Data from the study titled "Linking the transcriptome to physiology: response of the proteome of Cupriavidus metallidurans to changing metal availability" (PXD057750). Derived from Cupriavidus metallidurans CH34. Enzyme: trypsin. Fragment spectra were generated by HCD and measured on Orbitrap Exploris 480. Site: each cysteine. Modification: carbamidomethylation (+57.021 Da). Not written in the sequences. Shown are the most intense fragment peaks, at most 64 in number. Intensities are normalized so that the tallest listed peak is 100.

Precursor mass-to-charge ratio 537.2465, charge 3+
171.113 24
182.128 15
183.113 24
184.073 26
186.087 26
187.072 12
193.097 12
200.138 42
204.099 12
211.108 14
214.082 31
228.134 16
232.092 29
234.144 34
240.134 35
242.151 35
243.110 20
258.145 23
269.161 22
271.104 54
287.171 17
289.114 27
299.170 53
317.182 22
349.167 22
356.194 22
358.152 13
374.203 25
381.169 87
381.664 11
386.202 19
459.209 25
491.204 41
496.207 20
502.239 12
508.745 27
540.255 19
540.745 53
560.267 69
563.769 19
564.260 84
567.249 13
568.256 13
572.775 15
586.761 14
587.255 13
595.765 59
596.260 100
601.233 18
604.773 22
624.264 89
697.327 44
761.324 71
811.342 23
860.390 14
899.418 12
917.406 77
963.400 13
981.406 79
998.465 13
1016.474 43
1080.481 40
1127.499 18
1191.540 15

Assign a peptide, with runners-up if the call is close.
* SGSGIQVGYHGADM[+15.9949]SK - confident

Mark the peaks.
234.14: y2, 496.21: y4, 567.25: y5, 624.26: y6, 761.32: y7, 381.17: y7(2+), 981.41: y9, 491.20: y9(2+), 1080.48: y10, 540.75: y10(2+), 604.77: y11(2+), 232.09: b3, 289.11: b4, 317.18: y3-64, 560.27: y6-64, 697.33: y7-64, 349.17: y7-64(2+), 860.39: y8-64, 917.41: y9-64, 963.40: y9-18, 459.21: y9-64(2+), 1016.47: y10-64, 508.75: y10-64(2+), 572.78: y11-64(2+), 595.77: y11-18(2+), 596.26: y11-17(2+), 214.08: b3-18, 271.10: b4-18, 204.10: a3, 171.11: int. GI, 187.07: int. AD, 200.14: int. QV-28, 228.13: int. QV, 240.13: int. SGI-18, 242.15: int. IQ, 258.15: int. SGI, 299.17: int. GIQ, 358.15: int. GYH, 386.20: int. SGIQ

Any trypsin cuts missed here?
None.